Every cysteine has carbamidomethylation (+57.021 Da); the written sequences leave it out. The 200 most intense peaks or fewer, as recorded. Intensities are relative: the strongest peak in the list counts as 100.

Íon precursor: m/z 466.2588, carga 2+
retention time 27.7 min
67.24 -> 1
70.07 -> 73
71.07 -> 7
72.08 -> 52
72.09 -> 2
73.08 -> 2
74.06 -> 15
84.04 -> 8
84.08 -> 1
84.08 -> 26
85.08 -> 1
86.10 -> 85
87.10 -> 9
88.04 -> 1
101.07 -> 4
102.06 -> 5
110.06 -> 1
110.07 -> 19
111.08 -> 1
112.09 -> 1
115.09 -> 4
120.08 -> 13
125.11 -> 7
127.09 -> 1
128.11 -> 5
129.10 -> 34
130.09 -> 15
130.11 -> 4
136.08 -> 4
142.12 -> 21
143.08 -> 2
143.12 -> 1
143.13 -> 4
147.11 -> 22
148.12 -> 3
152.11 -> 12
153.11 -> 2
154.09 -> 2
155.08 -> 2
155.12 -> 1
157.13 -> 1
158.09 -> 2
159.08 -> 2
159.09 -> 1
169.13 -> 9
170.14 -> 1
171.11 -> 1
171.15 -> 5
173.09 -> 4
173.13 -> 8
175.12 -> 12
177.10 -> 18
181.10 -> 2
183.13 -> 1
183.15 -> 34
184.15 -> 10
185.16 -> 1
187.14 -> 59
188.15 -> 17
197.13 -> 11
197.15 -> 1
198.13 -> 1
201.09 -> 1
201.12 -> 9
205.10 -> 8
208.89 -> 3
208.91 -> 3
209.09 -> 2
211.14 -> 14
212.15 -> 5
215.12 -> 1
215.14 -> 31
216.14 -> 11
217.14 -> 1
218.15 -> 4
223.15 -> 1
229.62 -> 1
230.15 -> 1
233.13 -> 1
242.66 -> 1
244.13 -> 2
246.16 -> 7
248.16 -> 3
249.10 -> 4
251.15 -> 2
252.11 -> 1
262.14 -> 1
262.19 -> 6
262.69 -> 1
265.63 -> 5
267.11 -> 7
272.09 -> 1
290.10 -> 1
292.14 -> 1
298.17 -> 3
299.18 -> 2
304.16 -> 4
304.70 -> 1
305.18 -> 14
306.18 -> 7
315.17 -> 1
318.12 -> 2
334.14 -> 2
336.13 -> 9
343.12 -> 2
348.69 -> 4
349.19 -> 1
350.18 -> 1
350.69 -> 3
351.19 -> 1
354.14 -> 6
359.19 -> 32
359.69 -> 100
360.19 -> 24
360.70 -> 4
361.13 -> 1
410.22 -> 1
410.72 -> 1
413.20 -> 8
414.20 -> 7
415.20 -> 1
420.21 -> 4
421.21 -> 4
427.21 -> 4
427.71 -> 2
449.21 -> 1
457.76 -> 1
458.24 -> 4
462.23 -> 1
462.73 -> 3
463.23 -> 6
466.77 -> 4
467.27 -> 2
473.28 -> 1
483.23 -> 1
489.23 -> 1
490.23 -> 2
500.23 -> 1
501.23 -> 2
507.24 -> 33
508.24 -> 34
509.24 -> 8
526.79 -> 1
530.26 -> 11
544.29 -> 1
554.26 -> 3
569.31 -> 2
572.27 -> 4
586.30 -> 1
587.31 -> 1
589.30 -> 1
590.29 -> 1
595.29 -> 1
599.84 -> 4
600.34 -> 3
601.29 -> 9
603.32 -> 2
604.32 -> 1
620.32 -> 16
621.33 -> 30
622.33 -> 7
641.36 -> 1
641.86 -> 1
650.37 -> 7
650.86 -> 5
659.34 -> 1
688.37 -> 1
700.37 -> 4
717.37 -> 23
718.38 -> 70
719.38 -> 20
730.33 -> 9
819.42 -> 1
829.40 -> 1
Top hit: LTPLSDSAK
Match confidence: very strong
Formula: C40H70N10O15
Monoisotopic mass: 930.5022 Da
Explained intensity: 41%
Backbone bonds with an ion: 7 of 8
Protein: S-adenosyl methyltransferase (RAM_29985, A0A9R0P193)
Protein positions: 266-274
Protein's organism: Amycolatopsis mediterranei
Residues the ladder does not order: L1-T2
Fragment matches:
mz,ion
70.07,P immonium
71.07,P immonium isotope
74.06,T immonium
84.08,K-NH3 immonium
85.08,K-NH3 immonium isotope
86.10,L/I immonium
87.10,L/I immonium isotope
88.04,D immonium
129.10,y1-H2O
130.09,y1-NH3
130.11,y1-H2O isotope
147.11,y1
148.12,y1 isotope
187.14,a2
188.15,a2 isotope
197.13,b2-H2O
198.13,b2-H2O isotope
201.12,y2-NH3
215.14,b2
216.14,b2 isotope
218.15,y2
272.09,internal SDS-H2O
290.10,internal SDS
298.17,internal PLS
305.18,y3
350.18,y7-H2O++
359.19,y7++
361.13,internal SDSA
413.20,internal PLSD
420.21,y4
489.23,y5-H2O
500.23,internal PLSDS
507.24,y5
620.32,y6
717.37,y7

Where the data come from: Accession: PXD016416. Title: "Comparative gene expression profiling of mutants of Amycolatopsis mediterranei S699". The sample analysed here came from Amycolatopsis mediterranei S699. Sample details: material: cells. Enzyme: trypsin. Spectra from Q Exactive.